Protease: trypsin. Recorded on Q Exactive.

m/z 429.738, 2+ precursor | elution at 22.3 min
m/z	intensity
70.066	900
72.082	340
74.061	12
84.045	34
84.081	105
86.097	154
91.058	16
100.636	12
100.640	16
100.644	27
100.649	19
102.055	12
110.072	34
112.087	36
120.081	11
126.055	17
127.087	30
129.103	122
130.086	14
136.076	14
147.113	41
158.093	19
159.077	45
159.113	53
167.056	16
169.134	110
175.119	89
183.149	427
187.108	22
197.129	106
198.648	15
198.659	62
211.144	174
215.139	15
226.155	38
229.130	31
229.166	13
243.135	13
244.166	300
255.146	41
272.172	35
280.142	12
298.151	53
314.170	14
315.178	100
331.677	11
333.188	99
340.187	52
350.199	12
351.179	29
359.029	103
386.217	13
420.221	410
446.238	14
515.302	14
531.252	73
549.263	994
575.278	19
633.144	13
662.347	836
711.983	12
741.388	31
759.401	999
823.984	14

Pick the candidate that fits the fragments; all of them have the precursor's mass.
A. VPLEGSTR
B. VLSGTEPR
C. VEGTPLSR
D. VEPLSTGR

A, peptide VPLEGSTR. Tally of matched b and y ions: 7 for A, 4 for B, 2 for C and 4 for D.

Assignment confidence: good, 95%
Explained peaks:
- 759.401: y7
- 549.263: y5
- 70.066: imm. P
- 662.347: y6
- 183.149: int PL-CO
- 420.221: y4
- 72.082: imm. V
- 211.144: int PL
- 86.097: imm. L/I
- 169.134: a2
- 197.129: b2
- 175.119: y1
- 531.252: y5-H2O
- 340.187: int PLE
- 112.087: imm. R-NH3
- 84.045: imm. E-H2O
- 741.388: y7-H2O
- 158.093: y1-NH3
- 215.139: int LE-CO
- 243.135: int LE
- 74.061: imm. T
- 102.055: imm. E
- 331.677: y6²⁺